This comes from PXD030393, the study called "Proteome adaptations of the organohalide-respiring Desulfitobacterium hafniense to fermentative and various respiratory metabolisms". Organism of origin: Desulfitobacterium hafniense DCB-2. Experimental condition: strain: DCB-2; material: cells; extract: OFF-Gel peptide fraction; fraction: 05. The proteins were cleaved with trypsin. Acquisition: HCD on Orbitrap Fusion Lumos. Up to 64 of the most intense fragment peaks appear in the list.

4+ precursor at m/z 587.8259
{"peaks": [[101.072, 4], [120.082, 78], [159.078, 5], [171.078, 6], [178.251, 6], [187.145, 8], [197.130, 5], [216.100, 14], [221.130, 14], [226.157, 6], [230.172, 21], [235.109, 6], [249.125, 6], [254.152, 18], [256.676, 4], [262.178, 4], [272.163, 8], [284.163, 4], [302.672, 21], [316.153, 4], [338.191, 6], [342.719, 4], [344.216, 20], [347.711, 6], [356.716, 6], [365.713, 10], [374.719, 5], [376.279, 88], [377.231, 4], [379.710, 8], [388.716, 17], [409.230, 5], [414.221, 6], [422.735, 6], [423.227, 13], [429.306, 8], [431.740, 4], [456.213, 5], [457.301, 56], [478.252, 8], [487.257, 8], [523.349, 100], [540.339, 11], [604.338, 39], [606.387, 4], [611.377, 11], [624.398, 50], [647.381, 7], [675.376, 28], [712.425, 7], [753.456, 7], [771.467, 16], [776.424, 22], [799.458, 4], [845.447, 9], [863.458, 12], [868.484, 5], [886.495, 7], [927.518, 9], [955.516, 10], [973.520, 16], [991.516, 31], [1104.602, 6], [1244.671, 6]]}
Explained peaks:
y1 376.28
y2 523.35
y2++ 262.18
y3 624.40
y4 771.47
y5 886.50
y6 973.52
b1 344.22
b2 457.30
b3 604.34
b4 675.38
b5 776.42
b6 863.46
b7 991.52
b8 1104.60
y3-H2O 606.39
y4-H2O 753.46
y4-H2O++ 377.23
y5-H2O 868.48
y6-H2O 955.52
b3-CH4SO 540.34
b4-CH4SO 611.38
b5-CH4SO 712.43
b6-CH4SO 799.46
b6-H2O 845.45
b7-CH4SO 927.52
a2 429.31
a4 647.38
internal-GT 159.08
internal-SQ 216.10
internal-FT-CO 221.13
internal-FT 249.13
internal-IGT-H2O 254.15
internal-IGT 272.16
internal-LSD 316.15
Imm-Q 101.07
Imm-F 120.08
cleaved tag 230.17
Candidate sequences:
1. [TMT6plex]-NLM[Oxidation]ATSQIGTLSDFTFK[TMT6plex] 0.99
Mods: a TMT 6/10/11-plex tag on the N-terminus, oxidation on M3 and a TMT 6/10/11-plex tag on K17 | Calculated mass: 2347.2499 Da | Explained intensity: 80% | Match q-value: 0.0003 | Organism: Desulfitobacterium hafniense | Order taken from the database: G9-L11